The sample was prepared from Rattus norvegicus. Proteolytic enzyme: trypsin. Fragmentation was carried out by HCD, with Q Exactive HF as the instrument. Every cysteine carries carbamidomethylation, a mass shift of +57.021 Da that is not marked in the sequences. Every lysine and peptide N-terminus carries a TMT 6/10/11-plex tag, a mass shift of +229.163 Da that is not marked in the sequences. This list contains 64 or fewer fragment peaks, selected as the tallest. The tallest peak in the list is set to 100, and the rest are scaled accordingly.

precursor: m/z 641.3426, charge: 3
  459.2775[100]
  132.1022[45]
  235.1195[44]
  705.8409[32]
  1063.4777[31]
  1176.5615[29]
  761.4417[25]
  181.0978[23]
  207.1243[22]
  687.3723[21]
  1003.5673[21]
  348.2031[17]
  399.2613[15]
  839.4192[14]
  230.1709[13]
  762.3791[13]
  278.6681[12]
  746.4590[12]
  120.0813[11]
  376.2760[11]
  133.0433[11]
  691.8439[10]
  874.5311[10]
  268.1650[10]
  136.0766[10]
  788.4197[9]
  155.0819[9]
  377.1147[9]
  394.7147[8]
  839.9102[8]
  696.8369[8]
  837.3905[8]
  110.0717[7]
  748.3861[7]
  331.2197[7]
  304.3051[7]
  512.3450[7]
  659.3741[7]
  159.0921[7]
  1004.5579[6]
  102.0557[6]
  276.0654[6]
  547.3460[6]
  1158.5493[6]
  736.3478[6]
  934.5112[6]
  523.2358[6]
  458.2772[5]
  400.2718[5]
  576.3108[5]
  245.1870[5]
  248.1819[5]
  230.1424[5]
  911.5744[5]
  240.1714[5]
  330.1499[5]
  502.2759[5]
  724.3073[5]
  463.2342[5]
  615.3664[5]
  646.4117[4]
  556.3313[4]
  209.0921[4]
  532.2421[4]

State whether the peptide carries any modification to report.
No, nothing to report.

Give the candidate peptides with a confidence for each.
TQPMTCDLPHLPGLL
Probability: 0.99

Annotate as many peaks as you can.
imm H = 110.0717 | y1 = 132.1022 | imm C(cam) = 133.0433 | int. PG = 155.0819 | int. PH-CO = 207.1243 | intact tag = 230.1709 | int. PH = 235.1195 | y2 = 245.1870 | int. LPG = 268.1650 | int. CD = 276.0654 | int. PMT = 330.1499 | b1 = 331.2197 | int. LPH = 348.2031 | int. TCD = 377.1147 | y4 = 399.2613 | b2 = 459.2775 | int. DLPH = 463.2342 | int. PHLPG = 502.2759 | y5 = 512.3450 | b3 = 556.3313 | int. PHLPGL = 615.3664 | a4 = 659.3741 | b4 = 687.3723 | b10-H2O++ = 696.8369 | b10++ = 705.8409 | y7 = 746.4590 | b11++ = 762.3791 | b5 = 788.4197 | b13++ = 839.4192 | b7 = 1063.4777 | b8-H2O = 1158.5493 | b8 = 1176.5615

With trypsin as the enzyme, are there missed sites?
None.